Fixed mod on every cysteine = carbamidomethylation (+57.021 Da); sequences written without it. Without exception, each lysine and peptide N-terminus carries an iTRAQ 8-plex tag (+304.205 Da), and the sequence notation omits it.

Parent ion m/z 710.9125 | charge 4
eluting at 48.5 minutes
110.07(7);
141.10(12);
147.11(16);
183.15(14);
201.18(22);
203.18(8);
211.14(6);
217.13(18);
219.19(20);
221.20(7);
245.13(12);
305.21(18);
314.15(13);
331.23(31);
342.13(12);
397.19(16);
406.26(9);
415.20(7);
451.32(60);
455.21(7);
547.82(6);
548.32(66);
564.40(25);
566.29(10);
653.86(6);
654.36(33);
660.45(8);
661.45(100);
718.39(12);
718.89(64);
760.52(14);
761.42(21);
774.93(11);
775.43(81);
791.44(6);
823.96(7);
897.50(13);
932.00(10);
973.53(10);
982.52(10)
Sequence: TCPKPDELPFSTVVPLK
Certainty: firm, 99%
Mods: only the fixed ones
Precursor error: -2.7 ppm
Matched intensity: 74%
Cleavages seen: 11 of 16
Protein match: Beta-2-glycoprotein 1 (APOH, A0A452FXZ3)
Residues: 22-38
Measured neutral mass: 2839.621 Da
Order not shown by the fragments: P3-K4, P5-D6, P9-F10, S11-V13
Fragment ions: y3 = 661.45, b8++ = 775.43, b4++ = 548.32, b7++ = 718.89, y1 = 451.32, b6++ = 654.36, y3++ = 331.23, y2 = 564.40, internal PF-CO = 217.13, tag ion = 305.21, internal LP-CO = 183.15, y4 = 760.52, b10++ = 897.50, internal PDE = 342.13, internal PF = 245.13, b11-H2O++ = 932.00, b12-H2O++ = 982.52, b2 = 566.29, b1 = 406.26, internal PDEL = 455.21, internal LP = 211.14

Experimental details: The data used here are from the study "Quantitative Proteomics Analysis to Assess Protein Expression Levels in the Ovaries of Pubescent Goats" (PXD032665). The biological source of the sample is Capra hircus. Experimental condition: strain: Anhui white goat; material: ovary; itraq mix: prepubertal and pubertal ovaries. The enzyme used for digestion was trypsin. Instrument | Q Exactive HF.